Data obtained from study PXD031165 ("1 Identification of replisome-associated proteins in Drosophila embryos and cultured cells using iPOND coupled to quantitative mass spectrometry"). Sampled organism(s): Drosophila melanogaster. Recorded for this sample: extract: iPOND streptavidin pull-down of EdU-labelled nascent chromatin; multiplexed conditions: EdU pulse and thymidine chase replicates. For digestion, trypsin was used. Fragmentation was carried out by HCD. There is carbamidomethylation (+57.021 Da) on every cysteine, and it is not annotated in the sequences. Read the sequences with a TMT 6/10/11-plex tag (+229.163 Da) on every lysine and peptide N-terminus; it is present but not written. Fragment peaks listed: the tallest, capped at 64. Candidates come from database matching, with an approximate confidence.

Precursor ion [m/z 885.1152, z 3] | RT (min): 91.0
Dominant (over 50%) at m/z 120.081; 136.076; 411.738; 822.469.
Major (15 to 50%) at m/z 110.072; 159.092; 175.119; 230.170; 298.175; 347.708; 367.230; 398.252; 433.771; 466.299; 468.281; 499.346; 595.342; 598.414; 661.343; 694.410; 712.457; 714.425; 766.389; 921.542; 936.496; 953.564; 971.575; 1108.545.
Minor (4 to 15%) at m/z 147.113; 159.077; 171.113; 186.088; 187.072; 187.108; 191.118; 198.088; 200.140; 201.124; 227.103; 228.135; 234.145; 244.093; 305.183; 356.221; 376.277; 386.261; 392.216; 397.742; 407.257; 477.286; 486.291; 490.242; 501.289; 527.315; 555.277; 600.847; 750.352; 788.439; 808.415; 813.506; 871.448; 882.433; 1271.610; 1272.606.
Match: HVEVQVFADQYGDAVYLWER (very strong)
Calculated mass: 2652.3175 Da
Precursor error: +2.3 ppm
Bond coverage: 12 of 19
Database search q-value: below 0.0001
Measured neutral mass: 2652.324 Da
Order taken from the database: F7-Q10, G12-D13, A14-V15, Y16-L17, W18-E19
Fragment assignments:
Imm-F	120.081
Imm-Y	136.076
b5	822.469
b5²⁺	411.738
b3	595.342
y1	175.119
b4	694.410
cleaved tag	230.170
y9	1108.545
Imm-W	159.092
Imm-H	110.072
y7	936.496
b1	367.230
b6	921.542
b3²⁺	298.175
b4²⁺	347.708
y5	766.389
b2	466.299
internal VQ	228.135
y10 isotope	1272.606
y10	1271.610
y3	490.242
internal AD-CO	159.077
internal DQ	244.093
internal AD	187.072
internal AV	171.113
internal VQ-CO	200.140